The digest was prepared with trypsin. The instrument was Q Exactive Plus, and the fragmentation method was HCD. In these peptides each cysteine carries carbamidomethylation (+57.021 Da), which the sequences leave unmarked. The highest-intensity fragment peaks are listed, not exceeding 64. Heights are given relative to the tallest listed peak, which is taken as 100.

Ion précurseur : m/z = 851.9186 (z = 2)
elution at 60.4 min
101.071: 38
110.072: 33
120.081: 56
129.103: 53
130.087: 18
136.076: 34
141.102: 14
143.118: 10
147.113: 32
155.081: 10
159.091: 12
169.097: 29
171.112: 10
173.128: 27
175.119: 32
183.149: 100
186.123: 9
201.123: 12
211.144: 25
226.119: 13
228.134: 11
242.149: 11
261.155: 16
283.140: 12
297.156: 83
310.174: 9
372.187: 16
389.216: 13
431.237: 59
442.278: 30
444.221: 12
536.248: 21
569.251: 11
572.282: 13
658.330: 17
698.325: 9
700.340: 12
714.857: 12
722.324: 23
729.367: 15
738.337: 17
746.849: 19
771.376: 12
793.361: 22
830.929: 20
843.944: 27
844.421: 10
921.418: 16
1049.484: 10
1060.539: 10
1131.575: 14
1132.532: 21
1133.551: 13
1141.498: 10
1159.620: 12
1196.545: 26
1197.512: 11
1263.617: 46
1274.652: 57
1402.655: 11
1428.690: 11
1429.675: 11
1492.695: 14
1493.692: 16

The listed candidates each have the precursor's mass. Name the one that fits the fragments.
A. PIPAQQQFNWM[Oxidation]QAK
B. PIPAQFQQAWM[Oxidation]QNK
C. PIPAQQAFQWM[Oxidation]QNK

Option B: PIPAQFQQAWM[Oxidation]QNK.

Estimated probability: 99%
Ion assignments: a2 (183.15); int PAQ (297.16); imm(F) (120.08); y1-H2O (129.10); imm(Q) (101.07); y1 (147.11); y9 (1196.55); b2 (211.14); y5 (722.32); y6 (793.36); y4 (536.25); y12 2+ (746.85); y1-NH3 (130.09); y12-NH3 2+ (738.34); y5-CH4SO (658.33); y2 (261.16); y3-NH3 (372.19); y7 (921.42); y12 isotope (1493.69); y6-CH4SO (729.37); y12 (1492.70); int PAQFQ (572.28); y3 (389.22); y12-CH4SO 2+ (714.86); int PAQF (444.22); int PAQFQQ (700.34); imm(W) (159.09); y12-CH4SO (1428.69); y8 (1049.48); y11 2+ (698.33)